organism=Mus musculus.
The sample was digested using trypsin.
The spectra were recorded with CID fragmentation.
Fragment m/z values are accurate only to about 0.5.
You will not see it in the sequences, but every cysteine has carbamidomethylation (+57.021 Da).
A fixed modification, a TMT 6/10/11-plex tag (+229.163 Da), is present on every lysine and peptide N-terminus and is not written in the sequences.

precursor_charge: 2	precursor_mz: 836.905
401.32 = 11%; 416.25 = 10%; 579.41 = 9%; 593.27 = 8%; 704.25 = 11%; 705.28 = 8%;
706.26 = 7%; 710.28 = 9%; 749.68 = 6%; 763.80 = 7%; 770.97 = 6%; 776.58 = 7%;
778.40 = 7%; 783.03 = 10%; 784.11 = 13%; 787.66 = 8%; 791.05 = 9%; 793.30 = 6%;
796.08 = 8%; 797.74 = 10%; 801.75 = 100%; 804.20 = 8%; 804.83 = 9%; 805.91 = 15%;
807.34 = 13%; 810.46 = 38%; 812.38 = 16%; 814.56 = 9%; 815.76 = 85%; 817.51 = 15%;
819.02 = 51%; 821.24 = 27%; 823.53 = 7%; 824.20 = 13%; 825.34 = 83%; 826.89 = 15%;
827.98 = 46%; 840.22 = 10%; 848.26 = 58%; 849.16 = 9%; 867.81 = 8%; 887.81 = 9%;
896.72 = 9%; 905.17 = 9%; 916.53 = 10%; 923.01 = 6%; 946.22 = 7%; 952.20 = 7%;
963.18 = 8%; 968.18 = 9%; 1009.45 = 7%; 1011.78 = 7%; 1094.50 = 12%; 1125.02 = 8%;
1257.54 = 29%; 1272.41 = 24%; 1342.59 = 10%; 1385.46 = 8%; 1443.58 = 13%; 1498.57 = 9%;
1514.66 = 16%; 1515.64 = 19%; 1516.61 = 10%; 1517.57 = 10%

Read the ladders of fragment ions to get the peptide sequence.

With a charge of 2+, the precursor at m/z 836.905 amounts to 1671.795 Da as a neutral molecule.

y ladder from the C-terminus, baseline water + proton = 19.018:
y? 401.32: +382.30 = a stretch of undetermined residues
y? 848.26: +446.94 = a stretch of undetermined residues
y? 1094.50: +246.24 = possibly D + M, or F + V, or M(+15.99) + V (order not shown)
y? 1257.54: +163.04 = Y
The gap from the last y ion to the whole peptide (MH+) is 415.26, which corresponds to W with the terminal +229.16

b series from the N-terminal end, starting value H+ (1.007):
b1 416.25: +415.24 = W with the terminal +229.16
b2 579.41: +163.16 = Y
b3 710.28: +130.87 = M
b4 825.34: +115.06 = D
b? 1272.41: +447.07 = a stretch of undetermined residues
b? 1385.46: +113.05 = L/I
b? 1498.57: +113.11 = L/I
From the last b ion up to MH+ less water: 156.22 = R

That gives WYMD<447.07>LLR; these steps do not settle the rest. L stands for leucine or isoleucine, which have the same mass.

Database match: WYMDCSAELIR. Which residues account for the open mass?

C(cam)SAE weighs 447.142, for the gap of 447.07.
The whole peptide comes to 1671.795 Da, against 1671.795 measured.

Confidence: 0.99
Interpreted peaks: b_4 at 825.34, y_7 at 848.26, p-H2O++ at 827.98, y_10 at 1257.54, b_8 at 1272.41, b_4-H2O at 807.34, y_9 at 1094.50, y_3 at 401.32, b_1 at 416.25, b_3 at 710.28, b_10 at 1498.57, y_7 isotope at 849.16, b_2 at 579.41, b_9 at 1385.46